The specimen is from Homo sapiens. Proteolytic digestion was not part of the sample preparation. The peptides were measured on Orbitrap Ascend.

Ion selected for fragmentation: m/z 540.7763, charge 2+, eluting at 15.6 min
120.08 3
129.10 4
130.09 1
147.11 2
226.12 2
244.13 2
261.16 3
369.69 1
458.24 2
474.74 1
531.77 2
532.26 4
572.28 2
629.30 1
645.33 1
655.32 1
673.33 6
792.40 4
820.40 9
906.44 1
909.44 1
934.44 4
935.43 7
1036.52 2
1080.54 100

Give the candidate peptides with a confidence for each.
RTAENTFNK, 0.99

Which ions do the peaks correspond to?
1080.54  precursor
820.40  b7
673.33  b6
934.44  b8
792.40  a7
129.10  y1-H2O
532.26  precursor-NH3++
261.16  y2
120.08  Imm-F
572.28  b5
244.13  y2-NH3
531.77  precursor-H2O++
458.24  b4
147.11  y1
645.33  a6
655.32  b6-H2O
130.09  y1-NH3
906.44  y8-H2O

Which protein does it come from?
Non-structural maintenance of chromosomes element 4 homolog A (NSMCE4A, Q9NXX6), residues 203 to 211.

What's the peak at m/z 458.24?
At m/z 458.24 the ion is b4, which denotes the first 4 residues (RTAE), charge 1+.